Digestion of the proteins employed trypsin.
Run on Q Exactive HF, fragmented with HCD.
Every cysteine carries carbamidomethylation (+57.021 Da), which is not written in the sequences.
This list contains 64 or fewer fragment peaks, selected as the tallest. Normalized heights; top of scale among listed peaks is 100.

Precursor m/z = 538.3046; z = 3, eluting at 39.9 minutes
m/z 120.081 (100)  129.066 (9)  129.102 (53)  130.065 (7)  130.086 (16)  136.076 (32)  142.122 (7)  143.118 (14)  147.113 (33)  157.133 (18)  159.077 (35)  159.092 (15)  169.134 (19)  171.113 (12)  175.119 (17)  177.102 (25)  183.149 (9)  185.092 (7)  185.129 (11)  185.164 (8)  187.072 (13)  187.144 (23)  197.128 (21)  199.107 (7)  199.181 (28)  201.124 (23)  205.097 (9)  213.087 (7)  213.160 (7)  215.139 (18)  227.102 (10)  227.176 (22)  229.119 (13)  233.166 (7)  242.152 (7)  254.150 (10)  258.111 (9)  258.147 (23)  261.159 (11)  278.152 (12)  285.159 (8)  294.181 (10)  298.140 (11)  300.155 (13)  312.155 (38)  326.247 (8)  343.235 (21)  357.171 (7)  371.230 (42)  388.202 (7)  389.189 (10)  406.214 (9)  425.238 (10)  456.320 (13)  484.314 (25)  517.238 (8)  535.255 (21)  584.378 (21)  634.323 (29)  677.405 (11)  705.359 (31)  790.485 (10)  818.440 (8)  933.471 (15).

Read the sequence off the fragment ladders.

A precursor at m/z 538.3046 with charge 3+ means a neutral mass of 1611.892 Da.

y ladder from the C-terminus, baseline water + proton = 19.018:
y1 147.113: +128.095 = K
y2 278.152: +131.039 = M
y3 406.214: +128.062 = Q
y4 535.255: +129.041 = E
y5 634.323: +99.068 = V
y6 705.359: +71.036 = A
y7 818.440: +113.081 = L/I
y8 933.471: +115.031 = D
From the end of the y ladder to the whole peptide (MH+): 679.43 = a stretch of undetermined residues

b ladder (N-terminus first), start = proton (1.007):
b2 215.139: +214.132 = possibly L/I + T
b ion 371.230: +156.091 = possibly R, or G + V
b ion 484.314: +113.084 = L/I

Across the two ladders, b 484.314 to the complement of y 933.471: 196.12 = possibly P + V

What the steps support is [214.132 Da][156.091 Da]L[196.12 Da]DLAVEQMK; they leave the rest open. L = Leu or Ile.

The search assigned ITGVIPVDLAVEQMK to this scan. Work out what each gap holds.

The gap of 214.132 is IT, calculated 214.132.
The gap of 156.091 is GV, calculated 156.090.
The gap of 196.12 is PV, calculated 196.121.
The whole peptide comes to 1611.891 Da, against 1611.892 measured.

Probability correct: 99%
Peak annotations: y1 = 147.11 | y2 = 278.15 | y3 = 406.21 | y4 = 535.26 | y5 = 634.32 | y6 = 705.36 | y7 = 818.44 | y8 = 933.47 | b2 = 215.14 | b4 = 371.23 | b5 = 484.31 | y1-H2O = 129.10 | y1-NH3 = 130.09 | y3-H2O = 388.20 | y3-NH3 = 389.19 | y4-H2O = 517.24 | b2-H2O = 197.13 | b3-H2O = 254.15 | a2 = 187.14 | a4 = 343.24 | a5 = 456.32 | TGV internal = 258.15 | DLA internal = 300.16 | PVD internal = 312.16 | IPVD internal = 425.24